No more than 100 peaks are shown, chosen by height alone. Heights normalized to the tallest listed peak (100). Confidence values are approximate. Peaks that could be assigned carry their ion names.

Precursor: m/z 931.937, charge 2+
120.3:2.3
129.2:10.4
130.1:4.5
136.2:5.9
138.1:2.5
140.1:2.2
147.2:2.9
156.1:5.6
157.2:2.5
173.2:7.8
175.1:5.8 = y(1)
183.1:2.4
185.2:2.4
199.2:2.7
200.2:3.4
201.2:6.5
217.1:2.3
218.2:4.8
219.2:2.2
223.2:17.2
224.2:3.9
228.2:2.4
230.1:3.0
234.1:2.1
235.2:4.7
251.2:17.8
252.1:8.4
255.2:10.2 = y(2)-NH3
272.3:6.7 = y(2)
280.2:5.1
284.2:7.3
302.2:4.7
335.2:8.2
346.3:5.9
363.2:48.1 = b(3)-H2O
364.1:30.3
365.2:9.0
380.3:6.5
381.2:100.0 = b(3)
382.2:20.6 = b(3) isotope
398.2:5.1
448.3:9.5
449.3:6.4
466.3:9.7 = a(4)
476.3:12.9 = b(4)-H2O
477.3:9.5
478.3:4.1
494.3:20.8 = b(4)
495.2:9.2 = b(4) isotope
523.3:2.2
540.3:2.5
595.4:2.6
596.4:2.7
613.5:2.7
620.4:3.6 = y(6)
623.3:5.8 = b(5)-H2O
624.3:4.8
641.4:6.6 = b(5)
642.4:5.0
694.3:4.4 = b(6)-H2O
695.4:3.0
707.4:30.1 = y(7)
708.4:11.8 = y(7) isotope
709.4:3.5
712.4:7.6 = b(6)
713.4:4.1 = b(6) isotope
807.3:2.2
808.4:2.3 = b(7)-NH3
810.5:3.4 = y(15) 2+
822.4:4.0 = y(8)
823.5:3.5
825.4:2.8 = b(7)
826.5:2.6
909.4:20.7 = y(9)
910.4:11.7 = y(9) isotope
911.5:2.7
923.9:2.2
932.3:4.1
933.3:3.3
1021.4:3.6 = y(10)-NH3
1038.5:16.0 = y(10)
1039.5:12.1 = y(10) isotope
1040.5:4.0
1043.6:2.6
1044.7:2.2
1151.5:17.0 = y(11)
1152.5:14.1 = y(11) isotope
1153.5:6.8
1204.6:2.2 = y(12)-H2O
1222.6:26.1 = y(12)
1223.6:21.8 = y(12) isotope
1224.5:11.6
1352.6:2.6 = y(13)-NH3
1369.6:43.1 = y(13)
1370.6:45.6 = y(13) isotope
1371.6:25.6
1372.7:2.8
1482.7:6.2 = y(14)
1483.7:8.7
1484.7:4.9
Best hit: ENHIFALESDSGGFSPR (99%)
PTMs: none
Molecular formula: C81H119N23O28
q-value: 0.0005
Precursor neutral mass: 1861.859 Da
Stretches of unproven order: E1-N2, G12-S15

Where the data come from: The origin of the sample is Flavobacterium sp. 316. Sample details: strain: DSM2064 (UW101); treatment: phosphate replete; dose: 1.4 mM KH2PO4; medium: Minimal A medium with glucose. Enzymatic digestion was performed using trypsin. The instrument used was Orbitrap Fusion ETD. MS2 resolution: low (0.5 m/z tolerance).